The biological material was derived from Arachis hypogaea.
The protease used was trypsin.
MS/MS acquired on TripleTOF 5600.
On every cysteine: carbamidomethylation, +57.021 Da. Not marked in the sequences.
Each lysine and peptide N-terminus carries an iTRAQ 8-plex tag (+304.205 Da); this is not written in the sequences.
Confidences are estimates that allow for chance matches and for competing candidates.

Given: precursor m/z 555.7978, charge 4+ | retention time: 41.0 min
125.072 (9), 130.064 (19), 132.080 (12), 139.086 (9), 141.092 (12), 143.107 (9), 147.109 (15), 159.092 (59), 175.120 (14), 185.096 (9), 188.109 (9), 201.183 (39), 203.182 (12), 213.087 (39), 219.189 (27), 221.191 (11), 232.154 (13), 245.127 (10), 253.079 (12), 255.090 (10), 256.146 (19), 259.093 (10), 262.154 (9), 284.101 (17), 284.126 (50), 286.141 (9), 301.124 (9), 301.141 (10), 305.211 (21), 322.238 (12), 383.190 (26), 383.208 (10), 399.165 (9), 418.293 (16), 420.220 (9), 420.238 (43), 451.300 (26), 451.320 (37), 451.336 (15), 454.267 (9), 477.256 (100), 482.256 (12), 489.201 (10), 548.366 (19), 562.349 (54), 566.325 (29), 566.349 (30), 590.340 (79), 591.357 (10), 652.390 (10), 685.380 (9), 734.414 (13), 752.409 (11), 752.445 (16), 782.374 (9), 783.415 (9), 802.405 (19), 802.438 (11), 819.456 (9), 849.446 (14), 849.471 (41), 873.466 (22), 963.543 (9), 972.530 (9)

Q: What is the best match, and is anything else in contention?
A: DGLPDAVVWNPWDK (very high, 99%)

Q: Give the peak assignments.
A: 477.256 -> b2 | 590.340 -> b3 | 159.092 -> imm W | 562.349 -> a3 | 284.126 -> int. PDA | 420.238 -> b1 | 849.471 -> y4 | 213.087 -> int. PD | 451.320 -> y1 | 566.349 -> y2 | 383.190 -> int. GLPD | 873.466 -> b6 | 305.211 -> cleaved tag | 734.414 -> y3-H2O | 482.256 -> y5^2 | 802.438 -> b5 | 399.165 -> int. PWD | 286.141 -> int. DAV | 972.530 -> b7

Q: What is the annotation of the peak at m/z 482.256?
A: m/z 482.256 is assigned as y5^2, that is, the last 5 residues (NPWDK), charge 2+.